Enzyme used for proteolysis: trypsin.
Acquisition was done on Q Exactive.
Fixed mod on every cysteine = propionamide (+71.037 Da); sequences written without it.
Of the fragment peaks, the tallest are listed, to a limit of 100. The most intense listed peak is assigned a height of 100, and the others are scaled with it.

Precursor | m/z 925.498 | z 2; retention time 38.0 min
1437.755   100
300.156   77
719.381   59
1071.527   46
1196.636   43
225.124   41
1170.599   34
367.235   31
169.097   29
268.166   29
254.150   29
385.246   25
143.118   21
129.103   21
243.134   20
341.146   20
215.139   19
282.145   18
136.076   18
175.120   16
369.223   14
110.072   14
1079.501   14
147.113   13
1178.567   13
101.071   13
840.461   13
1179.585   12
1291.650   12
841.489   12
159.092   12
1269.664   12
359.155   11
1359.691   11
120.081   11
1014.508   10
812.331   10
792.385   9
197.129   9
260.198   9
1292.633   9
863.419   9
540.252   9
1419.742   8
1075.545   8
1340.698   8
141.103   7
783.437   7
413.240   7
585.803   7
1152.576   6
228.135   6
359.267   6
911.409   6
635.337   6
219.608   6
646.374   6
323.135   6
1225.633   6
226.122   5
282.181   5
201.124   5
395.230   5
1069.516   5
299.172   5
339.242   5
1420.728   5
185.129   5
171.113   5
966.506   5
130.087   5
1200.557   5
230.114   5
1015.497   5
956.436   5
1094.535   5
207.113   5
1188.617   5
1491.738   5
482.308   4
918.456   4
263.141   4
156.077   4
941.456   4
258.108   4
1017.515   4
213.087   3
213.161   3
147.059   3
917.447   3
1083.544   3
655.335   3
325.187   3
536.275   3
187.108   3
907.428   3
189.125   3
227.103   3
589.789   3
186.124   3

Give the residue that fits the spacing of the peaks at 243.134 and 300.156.
The gap amounts to 57.022; the matching residue is glycine (G) at residue mass 57.021.

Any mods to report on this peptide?
Modifications to report: none.

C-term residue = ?
K, that is, lysine.

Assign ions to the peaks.
147.11: y1+ +K; 260.20: y2+ +L; 359.27: y3+ +V; 646.37: y6+ +ATD; 783.44: y7+ +H; 840.46: y8+ +G; 1014.51: y9+ +C; 1071.53: y10+ +G; 1170.60: y11+ +V; 585.80: y11++; 1269.66: y12+ +V; 635.34: y12++; 1340.70: y13+ +A; 1437.76: y14+ +P; 719.38: y14++; 243.13: b2+ +EL; 300.16: b3+ +G; 413.24: b4+ +I; 1491.74: b15+; 129.10: y1-H2O+; 130.09: y1-NH3+; 1152.58: y11-H2O+; 1419.74: y14-H2O+; 1420.73: y14-NH3+; 225.12: b2-H2O+; 282.15: b3-H2O+; 395.23: b4-H2O+; 215.14: a2+; 385.25: a4+; 141.10: internal PA-CO; 143.12: internal LG-CO; 169.10: internal PA; 171.11: internal LG; 213.16: internal VL; 268.17: internal GIP; 282.18: internal IPA; 367.24: internal PAVV; 110.07: imm(H)

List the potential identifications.
ELGIPAVVGCGHATDVLK [very high]

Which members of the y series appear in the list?
y1, y2, y3, y6, y7, y8, y9, y10, y11, y12, y13 and y14.